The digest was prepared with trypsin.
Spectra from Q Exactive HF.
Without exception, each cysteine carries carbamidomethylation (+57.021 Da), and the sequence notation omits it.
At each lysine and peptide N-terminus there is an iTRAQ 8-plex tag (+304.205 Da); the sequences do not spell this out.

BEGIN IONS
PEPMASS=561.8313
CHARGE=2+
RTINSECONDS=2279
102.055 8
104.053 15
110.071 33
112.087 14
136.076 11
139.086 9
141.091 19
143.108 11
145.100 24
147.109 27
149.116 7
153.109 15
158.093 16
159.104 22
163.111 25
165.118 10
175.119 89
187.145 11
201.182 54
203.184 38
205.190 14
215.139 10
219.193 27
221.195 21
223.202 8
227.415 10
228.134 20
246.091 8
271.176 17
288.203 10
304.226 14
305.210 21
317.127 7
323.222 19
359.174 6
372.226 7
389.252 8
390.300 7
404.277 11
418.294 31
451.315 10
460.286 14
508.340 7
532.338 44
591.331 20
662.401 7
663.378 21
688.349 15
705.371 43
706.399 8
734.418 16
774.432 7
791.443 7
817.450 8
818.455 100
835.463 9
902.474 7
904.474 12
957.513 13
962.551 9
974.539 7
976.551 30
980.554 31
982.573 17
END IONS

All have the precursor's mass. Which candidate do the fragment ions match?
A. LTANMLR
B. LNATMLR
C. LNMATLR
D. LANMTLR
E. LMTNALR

Choice C, LNMATLR. Totals of matched b and y ions: 5 for A, 7 for B, 11 for C, 7 for D and 5 for E.

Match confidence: very strong
Fragment ions: 104.053 [M immonium], 112.087 [R-NH3 immonium], 158.093 [y1-NH3], 175.119 [y1], 271.176 [y2-NH3], 288.203 [y2], 305.210 [tag ion], 317.127 [int NMA], 372.226 [y3-NH3], 389.252 [y3], 390.300 [a1], 418.294 [b1], 460.286 [y4], 532.338 [b2], 591.331 [y5], 663.378 [b3], 688.349 [y6-NH3], 705.371 [y6], 734.418 [b4], 817.450 [b5-H2O], 835.463 [b5]